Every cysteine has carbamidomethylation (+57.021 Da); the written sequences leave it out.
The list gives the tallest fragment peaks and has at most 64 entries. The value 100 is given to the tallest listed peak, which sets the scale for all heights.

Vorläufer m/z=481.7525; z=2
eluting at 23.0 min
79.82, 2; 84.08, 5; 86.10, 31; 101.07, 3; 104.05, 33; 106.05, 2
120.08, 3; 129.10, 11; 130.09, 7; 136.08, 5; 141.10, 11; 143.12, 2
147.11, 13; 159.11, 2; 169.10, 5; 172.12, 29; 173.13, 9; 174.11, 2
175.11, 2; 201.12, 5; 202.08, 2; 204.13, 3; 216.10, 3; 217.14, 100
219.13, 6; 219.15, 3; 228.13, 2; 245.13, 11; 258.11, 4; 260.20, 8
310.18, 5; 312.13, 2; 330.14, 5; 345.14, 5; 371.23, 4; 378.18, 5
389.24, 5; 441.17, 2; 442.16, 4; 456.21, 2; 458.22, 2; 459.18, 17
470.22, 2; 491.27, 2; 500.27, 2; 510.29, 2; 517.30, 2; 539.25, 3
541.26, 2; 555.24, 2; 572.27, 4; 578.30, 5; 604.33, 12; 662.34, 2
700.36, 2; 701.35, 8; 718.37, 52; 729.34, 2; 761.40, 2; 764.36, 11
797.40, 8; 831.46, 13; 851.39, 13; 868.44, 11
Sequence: MINSQEIK, 99%
Molecular formula: C40H71N11O14S
Monoisotopic mass: 961.4903 Da
Matched intensity: 67%
Taxon: Prevotella intermedia
Measured neutral mass: 961.490 Da
Peak annotations: immonium K-NH3 at 84.08, immonium L/I at 86.10, immonium Q at 101.07, immonium M at 104.05, y1-H2O at 129.10, y1-NH3 at 130.09, y1 at 147.11, internal NS at 202.08, internal SQ at 216.10, a2 at 217.14, internal IN at 228.13, b2 at 245.13, internal QE at 258.11, y2 at 260.20, internal NSQ-H2O at 312.13, internal NSQ at 330.14, internal SQE at 345.14, y3-H2O at 371.23, y3 at 389.24, internal SQEI at 458.22, internal NSQE at 459.18, y4-NH3 at 500.27, y4 at 517.30, y5 at 604.33, y6-H2O at 700.36, y6-NH3 at 701.35, y6 at 718.37, y7 at 831.46

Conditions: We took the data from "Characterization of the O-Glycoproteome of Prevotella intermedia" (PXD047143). Material from Prevotella intermedia ATCC 25611 = DSM 20706 was analysed. Experimental condition: strain: ATCC 25611. The sample was digested using trypsin. The mass spectrometer used was Orbitrap Fusion Lumos, with HCD as the fragmentation method.